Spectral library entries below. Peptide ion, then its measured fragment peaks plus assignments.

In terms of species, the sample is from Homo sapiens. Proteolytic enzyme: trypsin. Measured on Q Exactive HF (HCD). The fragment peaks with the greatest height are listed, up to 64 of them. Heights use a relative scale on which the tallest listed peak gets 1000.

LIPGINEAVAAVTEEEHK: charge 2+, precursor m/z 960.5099
-----
147.113; 97 "y1"
155.082; 137 "int PG"
156.076; 83
159.092; 149
175.119; 52
184.072; 52
199.181; 176 "a2"
202.082; 61
218.150; 68
227.176; 65 "b2"
240.171; 54
244.093; 56 "int NE"
268.165; 122 "int IPG"
284.173; 111 "y2"
315.129; 54 "int NEA"
382.208; 140 "int PGIN"
414.270; 63
494.225; 66
511.252; 142 "int PGINE"
565.263; 83
566.826; 64
582.284; 130 "int PGINEA"
681.355; 132
752.388; 65
772.345; 156 "y6"
822.464; 52
823.434; 75
838.420; 99 "y16-H2O^2"
838.914; 136 "y16-NH3^2"
839.400; 57
847.424; 1000 "y16^2"
871.415; 149 "y7"
921.543; 67
922.507; 51
942.453; 230 "y8"
945.449; 67
954.447; 55
954.783; 76
955.454; 59
987.536; 136
995.467; 62
1013.490; 502 "y9"
1015.475; 63
1074.518; 76
1102.554; 60
1112.555; 253 "y10"
1183.594; 246 "y11"
1195.585; 60
1217.077; 61
1217.581; 120
1224.578; 85
1238.083; 81
1238.571; 171
1259.600; 98
1312.630; 129 "y12"
1317.619; 158
1331.645; 89
1339.639; 92
1353.134; 71
1367.130; 56
1410.680; 58
1426.687; 224 "y13"
1622.760; 53
1693.853; 132 "y16"
-----
Confidence: almost certain, 99%

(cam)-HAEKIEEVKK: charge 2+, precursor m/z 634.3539
-----
101.071; 65
110.072; 163 "Imm-H"
115.087; 57
120.081; 42
129.102; 1000 "y1-H2O"
130.087; 114 "y1-NH3"
147.113; 266 "y1"
158.093; 59
167.093; 405 "a1"
175.119; 313
186.124; 62
238.130; 146 "a2"
244.166; 77
258.145; 42 "int EK"
266.125; 263 "b2"
272.172; 121
275.209; 171 "y2"
303.392; 60
316.162; 44
374.277; 83 "y3"
395.167; 75 "b3"
403.194; 67
447.723; 47 "b7^2"
460.242; 45
483.256; 89
488.231; 53
497.253; 83 "b8^2"
506.293; 41
520.251; 97
523.263; 53 "b4"
533.271; 140
561.303; 294 "b9^2"
570.311; 157
581.288; 91
581.783; 98
590.328; 129
593.287; 45
598.314; 54
601.795; 54
606.326; 51
611.845; 167
616.338; 438
617.312; 427
618.336; 45 "b5-H2O"
624.812; 70
625.337; 87
625.842; 109 "parent-NH3^2"
632.361; 49 "y5"
700.333; 52
740.813; 50
745.444; 48 "y6"
765.382; 42 "b6"
799.413; 43
829.362; 51
865.490; 78
894.437; 157 "b7"
895.429; 55
992.438; 54
993.498; 238 "b8"
1002.587; 199 "y8"
1039.475; 42
1073.624; 172 "y9"
1093.530; 40
1120.530; 56
-----
Confidence: highly likely, 90%